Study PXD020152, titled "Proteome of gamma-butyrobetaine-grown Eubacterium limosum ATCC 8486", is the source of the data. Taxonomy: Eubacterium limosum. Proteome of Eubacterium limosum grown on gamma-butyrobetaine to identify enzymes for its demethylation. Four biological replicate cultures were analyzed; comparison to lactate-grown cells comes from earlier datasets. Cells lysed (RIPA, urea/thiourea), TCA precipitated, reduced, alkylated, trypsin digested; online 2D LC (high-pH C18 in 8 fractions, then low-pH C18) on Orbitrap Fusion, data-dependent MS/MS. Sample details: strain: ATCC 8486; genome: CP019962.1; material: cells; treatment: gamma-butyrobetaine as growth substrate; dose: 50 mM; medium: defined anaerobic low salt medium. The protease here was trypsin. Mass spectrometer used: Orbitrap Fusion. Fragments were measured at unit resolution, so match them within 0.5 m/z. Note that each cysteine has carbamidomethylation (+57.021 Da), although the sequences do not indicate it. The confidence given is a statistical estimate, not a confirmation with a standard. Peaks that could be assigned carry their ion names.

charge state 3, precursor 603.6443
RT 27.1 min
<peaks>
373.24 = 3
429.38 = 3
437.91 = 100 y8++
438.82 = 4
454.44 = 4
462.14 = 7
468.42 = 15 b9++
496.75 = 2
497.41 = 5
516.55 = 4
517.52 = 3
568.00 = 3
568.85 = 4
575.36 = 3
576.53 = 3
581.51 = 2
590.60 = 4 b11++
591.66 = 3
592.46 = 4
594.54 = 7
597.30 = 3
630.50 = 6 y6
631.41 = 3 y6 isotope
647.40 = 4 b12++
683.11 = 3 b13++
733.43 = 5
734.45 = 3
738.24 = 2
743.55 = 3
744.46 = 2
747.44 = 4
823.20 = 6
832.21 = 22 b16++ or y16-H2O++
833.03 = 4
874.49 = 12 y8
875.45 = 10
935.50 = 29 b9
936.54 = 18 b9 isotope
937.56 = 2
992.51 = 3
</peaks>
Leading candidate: KGVTFTDGEPFNAQAVK
Assignment confidence: 0.90
PTMs: none
Formula: C81H125N21O26
Calculated monoisotopic mass: 1807.9105 Da
Precursor error: +0.3 ppm
Explained intensity: 66%
Cleavages seen: 4 of 16
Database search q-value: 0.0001
Neutral mass: 1807.911 Da